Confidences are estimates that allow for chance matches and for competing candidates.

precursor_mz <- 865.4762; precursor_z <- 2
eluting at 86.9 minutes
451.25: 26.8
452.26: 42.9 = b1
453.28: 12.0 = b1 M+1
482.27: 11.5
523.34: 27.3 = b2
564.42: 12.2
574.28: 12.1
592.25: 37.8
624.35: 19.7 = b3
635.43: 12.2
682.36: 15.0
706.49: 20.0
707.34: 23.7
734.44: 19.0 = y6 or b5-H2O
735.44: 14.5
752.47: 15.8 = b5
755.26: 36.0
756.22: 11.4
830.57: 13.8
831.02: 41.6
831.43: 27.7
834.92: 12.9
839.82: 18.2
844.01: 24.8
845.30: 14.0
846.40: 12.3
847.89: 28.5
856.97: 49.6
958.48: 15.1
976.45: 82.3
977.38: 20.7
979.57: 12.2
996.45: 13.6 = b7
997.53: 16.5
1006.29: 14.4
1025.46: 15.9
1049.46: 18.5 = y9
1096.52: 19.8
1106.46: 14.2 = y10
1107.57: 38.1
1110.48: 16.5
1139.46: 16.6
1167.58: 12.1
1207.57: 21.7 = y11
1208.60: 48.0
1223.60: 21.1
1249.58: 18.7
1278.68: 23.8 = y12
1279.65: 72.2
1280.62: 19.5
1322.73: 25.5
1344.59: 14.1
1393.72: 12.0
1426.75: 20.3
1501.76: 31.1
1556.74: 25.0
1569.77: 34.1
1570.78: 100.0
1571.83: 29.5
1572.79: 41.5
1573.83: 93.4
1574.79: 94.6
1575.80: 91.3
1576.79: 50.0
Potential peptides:
#1 [TMTpro]-FATGADELLVAYR, probability 0.90
Modifications: a TMTpro tag on the N-terminus | Molecular formula: C73[13C]7H125N17[15N]2O23 | Calculated monoisotopic mass: 1728.9371 Da | Precursor mass error: +0.4 ppm | Share of listed intensity explained: 13% | Protein match: Adenylosuccinate lyase (KY5_0401, A0A291Q115) | Protein's organism: Streptomyces formicae | Precursor neutral mass: 1728.938 Da

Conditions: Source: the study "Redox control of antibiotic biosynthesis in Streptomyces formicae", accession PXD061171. The sample was obtained from Streptomyces formicae. Conditions of this sample: material: whole-cell biomass; medium: SFM agar; time: 5 days growth. Enzyme used for proteolysis: trypsin. MS/MS on Orbitrap Eclipse, fragmentation by CID. Fragment m/z values are accurate only to about 0.5.